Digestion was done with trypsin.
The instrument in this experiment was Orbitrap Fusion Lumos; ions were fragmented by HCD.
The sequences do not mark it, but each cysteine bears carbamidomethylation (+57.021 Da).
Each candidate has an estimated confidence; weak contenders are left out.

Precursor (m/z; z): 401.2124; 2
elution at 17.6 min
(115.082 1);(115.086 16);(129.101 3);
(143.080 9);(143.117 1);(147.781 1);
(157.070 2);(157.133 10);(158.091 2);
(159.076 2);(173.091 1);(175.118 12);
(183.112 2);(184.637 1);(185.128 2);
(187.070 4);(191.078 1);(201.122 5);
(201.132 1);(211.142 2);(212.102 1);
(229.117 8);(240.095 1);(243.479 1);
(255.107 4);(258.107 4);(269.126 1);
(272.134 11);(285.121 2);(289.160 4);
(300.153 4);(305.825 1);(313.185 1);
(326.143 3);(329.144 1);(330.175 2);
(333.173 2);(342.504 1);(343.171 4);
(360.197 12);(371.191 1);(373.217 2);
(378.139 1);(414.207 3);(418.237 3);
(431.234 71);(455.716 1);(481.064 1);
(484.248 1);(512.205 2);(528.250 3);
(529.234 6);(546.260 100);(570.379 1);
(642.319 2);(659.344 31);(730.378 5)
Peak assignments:
m/z 175.118: y1
m/z 289.160: y2
m/z 360.197: y3
m/z 431.234: y4
m/z 546.260: y5
m/z 659.344: y6
m/z 330.175: y6++
m/z 730.378: y7
m/z 143.080: b2
m/z 371.191: b4
m/z 158.091: y1-NH3
m/z 272.134: y2-NH3
m/z 343.171: y3-NH3
m/z 414.207: y4-NH3
m/z 528.250: y5-H2O
m/z 529.234: y5-NH3
m/z 642.319: y6-NH3
m/z 115.086: a2
m/z 157.133: internal AI-CO
m/z 159.076: internal DA-CO
m/z 185.128: internal AI
m/z 187.070: internal DA
m/z 201.122: internal ID-CO
m/z 229.117: internal ID
m/z 258.107: internal DAA
m/z 300.153: internal AID
Proposed sequence: AAIDAANR
Confidence: 99%
Modified residues: none; Elemental formula: C32H56N12O12; Error: -4.8 ppm; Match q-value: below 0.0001; Observed mass: 800.410 Da; Residues whose order the peaks leave open: none